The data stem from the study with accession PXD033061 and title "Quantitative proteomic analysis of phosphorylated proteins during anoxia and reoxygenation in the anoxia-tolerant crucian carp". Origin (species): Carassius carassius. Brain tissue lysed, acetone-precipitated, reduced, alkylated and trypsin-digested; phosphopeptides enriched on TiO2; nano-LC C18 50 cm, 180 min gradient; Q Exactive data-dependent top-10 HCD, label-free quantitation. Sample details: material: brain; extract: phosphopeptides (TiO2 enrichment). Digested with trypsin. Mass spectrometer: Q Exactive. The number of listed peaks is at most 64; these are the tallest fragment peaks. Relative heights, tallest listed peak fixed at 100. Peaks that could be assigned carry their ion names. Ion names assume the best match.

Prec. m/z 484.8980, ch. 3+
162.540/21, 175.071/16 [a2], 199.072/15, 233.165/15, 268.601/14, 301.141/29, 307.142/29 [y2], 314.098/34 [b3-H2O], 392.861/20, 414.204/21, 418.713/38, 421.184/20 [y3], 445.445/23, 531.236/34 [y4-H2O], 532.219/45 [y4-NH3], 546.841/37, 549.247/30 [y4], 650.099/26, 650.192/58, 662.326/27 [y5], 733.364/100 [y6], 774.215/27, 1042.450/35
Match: DSELFQALQNC(cam)K 90%
Theoretical neutral mass: 1451.6715 Da | Precursor mass error: +0.5 ppm | Order taken from the database: D1-Q6, C11-K12